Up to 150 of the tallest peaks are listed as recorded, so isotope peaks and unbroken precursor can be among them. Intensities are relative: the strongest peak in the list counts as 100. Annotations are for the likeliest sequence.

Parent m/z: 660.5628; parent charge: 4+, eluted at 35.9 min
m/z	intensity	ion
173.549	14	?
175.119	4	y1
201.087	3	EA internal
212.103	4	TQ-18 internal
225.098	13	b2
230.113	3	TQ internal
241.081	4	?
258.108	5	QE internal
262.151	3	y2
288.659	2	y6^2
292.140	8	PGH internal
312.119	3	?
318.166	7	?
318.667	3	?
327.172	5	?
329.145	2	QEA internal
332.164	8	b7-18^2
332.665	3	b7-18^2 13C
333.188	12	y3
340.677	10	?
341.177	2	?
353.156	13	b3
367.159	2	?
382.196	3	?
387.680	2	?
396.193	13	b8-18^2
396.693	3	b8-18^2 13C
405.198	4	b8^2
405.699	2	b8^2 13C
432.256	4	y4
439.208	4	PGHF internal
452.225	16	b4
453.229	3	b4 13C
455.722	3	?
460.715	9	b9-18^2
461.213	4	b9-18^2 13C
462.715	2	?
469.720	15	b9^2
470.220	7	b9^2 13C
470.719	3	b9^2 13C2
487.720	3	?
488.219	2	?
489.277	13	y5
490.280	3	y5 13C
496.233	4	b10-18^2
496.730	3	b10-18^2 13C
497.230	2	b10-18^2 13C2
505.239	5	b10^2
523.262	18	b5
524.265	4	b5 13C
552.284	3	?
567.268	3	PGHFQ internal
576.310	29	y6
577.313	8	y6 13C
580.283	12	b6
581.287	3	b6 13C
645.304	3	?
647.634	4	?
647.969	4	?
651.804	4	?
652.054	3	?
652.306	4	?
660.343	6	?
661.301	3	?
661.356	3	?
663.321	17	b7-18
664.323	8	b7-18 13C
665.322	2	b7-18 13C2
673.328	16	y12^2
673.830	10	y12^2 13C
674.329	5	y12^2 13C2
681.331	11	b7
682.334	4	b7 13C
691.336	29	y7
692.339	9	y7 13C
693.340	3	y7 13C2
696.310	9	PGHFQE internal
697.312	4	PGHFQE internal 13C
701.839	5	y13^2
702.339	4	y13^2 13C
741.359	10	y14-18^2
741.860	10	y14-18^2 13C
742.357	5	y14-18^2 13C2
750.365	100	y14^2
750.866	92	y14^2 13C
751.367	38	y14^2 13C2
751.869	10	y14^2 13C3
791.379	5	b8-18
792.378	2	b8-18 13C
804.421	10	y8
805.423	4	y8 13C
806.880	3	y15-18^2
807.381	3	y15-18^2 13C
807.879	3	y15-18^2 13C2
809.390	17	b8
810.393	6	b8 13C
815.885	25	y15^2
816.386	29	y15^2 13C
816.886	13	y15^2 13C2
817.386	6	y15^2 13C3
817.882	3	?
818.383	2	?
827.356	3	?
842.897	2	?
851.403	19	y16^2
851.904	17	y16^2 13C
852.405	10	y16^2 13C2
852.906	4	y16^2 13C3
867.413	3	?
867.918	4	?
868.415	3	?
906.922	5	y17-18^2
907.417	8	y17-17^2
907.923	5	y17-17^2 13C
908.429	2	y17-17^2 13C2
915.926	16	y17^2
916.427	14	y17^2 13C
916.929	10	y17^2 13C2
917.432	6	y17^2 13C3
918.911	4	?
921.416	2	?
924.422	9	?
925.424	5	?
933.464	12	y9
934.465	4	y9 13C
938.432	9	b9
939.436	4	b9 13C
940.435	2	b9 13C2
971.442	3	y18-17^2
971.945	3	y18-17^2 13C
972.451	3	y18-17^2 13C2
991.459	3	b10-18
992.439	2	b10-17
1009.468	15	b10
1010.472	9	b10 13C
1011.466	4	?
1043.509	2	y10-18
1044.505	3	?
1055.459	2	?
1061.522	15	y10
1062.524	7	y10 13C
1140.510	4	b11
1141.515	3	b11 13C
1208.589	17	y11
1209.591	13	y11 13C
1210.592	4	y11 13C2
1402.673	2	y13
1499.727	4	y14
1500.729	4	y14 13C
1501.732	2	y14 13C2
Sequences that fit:
1) SHQVAGTQEAMPGHFQELDSGVASR (confident, 99%)
Molecular formula: C110H171N35O39S | Monoisotopic mass: 2638.2194 Da | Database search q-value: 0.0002 | Source protein: G-protein coupled receptor 84 (Gpr84, Q8CIM5) | Protein positions: 224-248 | Protein's organism: Mus musculus | Order not fixed by the main ion series: S1-H2

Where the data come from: The sample was taken from Mus musculus. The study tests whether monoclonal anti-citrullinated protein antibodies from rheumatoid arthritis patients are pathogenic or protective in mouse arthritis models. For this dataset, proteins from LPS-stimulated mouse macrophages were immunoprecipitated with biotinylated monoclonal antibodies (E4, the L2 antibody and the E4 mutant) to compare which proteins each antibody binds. Sample conditions: material: macrophage protein extract; treatment: LPS stimulation overnight; dose: 500 ng/ml LPS; extract: immunoprecipitation with biotinylated monoclonal antibody. Proteins were subjected to digestion with trypsin. The measurements used Orbitrap Fusion Lumos as the mass spectrometer and HCD for fragmentation.